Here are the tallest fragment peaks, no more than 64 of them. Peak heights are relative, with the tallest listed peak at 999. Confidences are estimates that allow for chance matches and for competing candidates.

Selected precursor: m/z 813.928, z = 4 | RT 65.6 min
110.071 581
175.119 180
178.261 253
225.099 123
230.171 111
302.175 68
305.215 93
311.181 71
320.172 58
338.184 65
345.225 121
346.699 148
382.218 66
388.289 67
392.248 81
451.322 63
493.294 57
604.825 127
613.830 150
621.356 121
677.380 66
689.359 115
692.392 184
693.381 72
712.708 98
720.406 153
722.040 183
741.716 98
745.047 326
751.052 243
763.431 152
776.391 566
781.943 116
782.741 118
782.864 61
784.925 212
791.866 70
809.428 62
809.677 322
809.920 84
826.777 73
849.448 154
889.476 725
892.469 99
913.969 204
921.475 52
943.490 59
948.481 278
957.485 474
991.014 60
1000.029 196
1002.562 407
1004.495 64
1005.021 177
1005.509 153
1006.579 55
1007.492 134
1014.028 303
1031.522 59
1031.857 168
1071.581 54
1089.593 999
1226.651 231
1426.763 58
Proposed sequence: [TMTpro]-STQAAEDK[TMTpro]EEESLHSIISNTEAVR - firm
PTMs: a TMTpro tag on the N-terminus and a TMTpro tag on K8 | Share of listed intensity explained: 76% | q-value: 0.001 | Organism: Mus musculus | Termini: one end was not made by the enzyme | Residues the ladder does not order: N19-E21, A22-V23
Ion assignments: H immonium 110.07, y1 175.12, HS internal 225.10, intact tag 305.22, SLH-H2O internal 320.17, SLH internal 338.18, y3 345.23, b1 392.25, b2 493.29, y11-H2O^2 604.83, y11^2 613.83, b3 621.36, EDK[TMTpro] internal 677.38, y6 689.36, b4 692.39, b8^2 720.41, b14^3 722.04, b15^3 751.05, b5 763.43, y7 776.39, b9^2 784.93, parent-H2O^4 809.43, parent-NH3^4 809.68, b10^2 849.45, y8 889.48, b6 892.47, b11^2 913.97, b12-H2O^2 948.48, b12^2 957.49, y9 1002.56, b13-H2O^2 1005.02, b13-NH3^2 1005.51, b7 1007.49, b13^2 1014.03, y10-H2O 1071.58, y10 1089.59, y11 1226.65, y13 1426.76

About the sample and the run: Species: Mus musculus. The sample: material: heart. The enzyme used for digestion was trypsin. Mass spectrometer: Orbitrap Fusion Lumos. Fragmentation method: HCD.